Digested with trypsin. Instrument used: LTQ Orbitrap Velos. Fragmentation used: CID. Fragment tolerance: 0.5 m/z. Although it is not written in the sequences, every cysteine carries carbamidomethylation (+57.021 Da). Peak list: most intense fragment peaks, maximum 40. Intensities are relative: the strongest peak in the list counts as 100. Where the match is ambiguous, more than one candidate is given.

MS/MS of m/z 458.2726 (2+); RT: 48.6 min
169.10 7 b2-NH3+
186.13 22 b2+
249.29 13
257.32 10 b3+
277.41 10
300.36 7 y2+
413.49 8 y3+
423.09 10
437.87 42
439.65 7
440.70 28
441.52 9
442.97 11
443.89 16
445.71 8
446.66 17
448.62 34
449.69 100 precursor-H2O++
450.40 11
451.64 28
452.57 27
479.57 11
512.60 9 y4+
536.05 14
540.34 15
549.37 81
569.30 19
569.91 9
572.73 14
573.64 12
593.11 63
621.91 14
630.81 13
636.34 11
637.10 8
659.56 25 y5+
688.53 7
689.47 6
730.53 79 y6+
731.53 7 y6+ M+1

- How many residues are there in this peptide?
  Its length is 8 residues.

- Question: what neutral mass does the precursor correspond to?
  Computed: 914.531 Da. Method: (m/z − 1.00728) × 2.

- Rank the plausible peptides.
  GQAFVIFK[Label:13C(6)]
Probability correct: 99%
Alternatives: none close

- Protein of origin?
  U1 small nuclear ribonucleoprotein A (SNRPA, P09012), residues 53 to 60; it is shared, with other genes numbering 1.

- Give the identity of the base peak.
  The annotation at m/z 449.69 is precursor-H2O++, which stands for the whole peptide after loss of water.

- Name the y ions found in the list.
  y2, y3, y4, y5 and y6.

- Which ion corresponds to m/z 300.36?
  The peak at m/z 300.36 belongs to y2+, i.e. the last 2 residues (FK), charge 1+.